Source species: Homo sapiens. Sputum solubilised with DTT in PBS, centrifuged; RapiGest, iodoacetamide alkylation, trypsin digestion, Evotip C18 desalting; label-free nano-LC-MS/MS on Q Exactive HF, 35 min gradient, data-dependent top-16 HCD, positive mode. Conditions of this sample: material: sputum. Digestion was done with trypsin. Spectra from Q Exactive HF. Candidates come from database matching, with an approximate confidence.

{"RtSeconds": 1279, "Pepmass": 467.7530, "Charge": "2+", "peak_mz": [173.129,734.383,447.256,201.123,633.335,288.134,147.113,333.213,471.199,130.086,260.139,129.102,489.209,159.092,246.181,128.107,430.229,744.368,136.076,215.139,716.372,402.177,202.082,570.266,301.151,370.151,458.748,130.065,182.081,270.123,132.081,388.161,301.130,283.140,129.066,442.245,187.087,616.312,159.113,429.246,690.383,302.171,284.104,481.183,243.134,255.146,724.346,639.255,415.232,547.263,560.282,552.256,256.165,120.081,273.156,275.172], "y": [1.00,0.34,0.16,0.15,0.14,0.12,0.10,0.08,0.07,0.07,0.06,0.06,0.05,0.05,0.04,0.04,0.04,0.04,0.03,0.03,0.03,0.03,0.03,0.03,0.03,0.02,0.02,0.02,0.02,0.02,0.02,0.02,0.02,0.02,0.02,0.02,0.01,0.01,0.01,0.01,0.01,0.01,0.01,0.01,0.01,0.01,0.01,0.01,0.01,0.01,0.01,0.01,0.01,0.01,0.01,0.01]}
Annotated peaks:
173.13  a2
734.38  y6
447.26  y4
201.12  b2
633.34  y5
288.13  int. TW
147.11  y1
333.21  y3
130.09  y1-NH3
260.14  int. TW-CO
129.10  y1-H2O
489.21  int. TWNS
159.09  immonium W
246.18  y2
430.23  y4-NH3
215.14  int. LT
716.37  y6-H2O
402.18  int. TWN
202.08  int. NS
301.15  int. NSV
370.15  int. WNS-H2O
458.75  p-H2O++
270.12  int. TW-H2O
388.16  int. WNS
301.13  int. WN
283.14  int. NSV-H2O
616.31  y5-NH3
429.25  y4-H2O
302.17  b3
415.23  y7-H2O++
Putative IDs:
- SLTWNSVK	0.99
Elemental formula: C42H67N11O13 | Precursor error: -0.6 ppm | Explained intensity: 85% | Protein: Lactotransferrin (LTF, P02788) | Protein positions: 466-473 | Organism: Homo sapiens | Neutral mass: 933.491 Da | Order not fixed by the main ion series: S1-L2